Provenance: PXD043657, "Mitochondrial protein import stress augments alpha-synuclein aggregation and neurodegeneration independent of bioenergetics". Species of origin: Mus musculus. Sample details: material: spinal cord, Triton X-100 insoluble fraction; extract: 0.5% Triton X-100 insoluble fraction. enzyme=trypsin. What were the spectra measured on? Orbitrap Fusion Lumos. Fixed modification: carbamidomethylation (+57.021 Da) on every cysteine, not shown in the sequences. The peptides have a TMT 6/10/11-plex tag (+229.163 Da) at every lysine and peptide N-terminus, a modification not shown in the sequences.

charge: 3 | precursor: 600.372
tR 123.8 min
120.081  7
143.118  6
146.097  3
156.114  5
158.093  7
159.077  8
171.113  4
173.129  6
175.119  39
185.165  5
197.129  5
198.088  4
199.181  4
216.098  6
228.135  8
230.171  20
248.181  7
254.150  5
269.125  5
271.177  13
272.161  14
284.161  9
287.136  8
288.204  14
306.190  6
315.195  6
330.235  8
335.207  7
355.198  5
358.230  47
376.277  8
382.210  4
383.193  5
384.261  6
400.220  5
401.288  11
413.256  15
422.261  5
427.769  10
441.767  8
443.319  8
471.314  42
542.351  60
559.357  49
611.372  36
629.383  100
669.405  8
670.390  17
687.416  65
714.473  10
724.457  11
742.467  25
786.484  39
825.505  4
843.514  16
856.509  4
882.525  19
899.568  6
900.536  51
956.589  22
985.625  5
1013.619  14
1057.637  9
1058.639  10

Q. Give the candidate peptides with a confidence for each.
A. QIASLTGLVQSALLR (confidence 0.99)

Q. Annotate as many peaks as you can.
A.
int. GL-CO 143.12
y1-NH3 158.09
int. AS 159.08
int. GL 171.11
y1 175.12
int. QS-H2O 198.09
int. QS 216.10
int. VQ 228.14
whole tag 230.17
int. IAS-H2O 254.15
int. QSA-H2O 269.13
y2-NH3 271.18
int. IAS 272.16
int. QSA 287.14
y2 288.20
a1 330.24
y6-H2O++ 335.21
b1 358.23
y3-NH3 384.26
int. QSAL 400.22
y3 401.29
a2 443.32
b2 471.31
b3 542.35
y5 559.36
b4-H2O 611.37
b4 629.38
y6-H2O 669.41
y6-NH3 670.39
y6 687.42
a5 714.47
b5-H2O 724.46
b5 742.47
y7 786.48
b6-H2O 825.51
b6 843.51
b7-H2O 882.53
y8 899.57
b7 900.54
y9 956.59
a8 985.63
b8 1013.62
y10 1057.64
y10 isotope 1058.64

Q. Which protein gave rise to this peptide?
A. SRC kinase signaling inhibitor 1 (Srcin1, Q9QWI6), residues 642 to 656.

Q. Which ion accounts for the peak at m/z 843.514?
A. Ion: b6. m/z: 843.514. Corresponds to the first 6 residues (QIASLT), charge 1+.

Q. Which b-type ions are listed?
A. b1, b2, b3, b4, b5, b6, b7 and b8.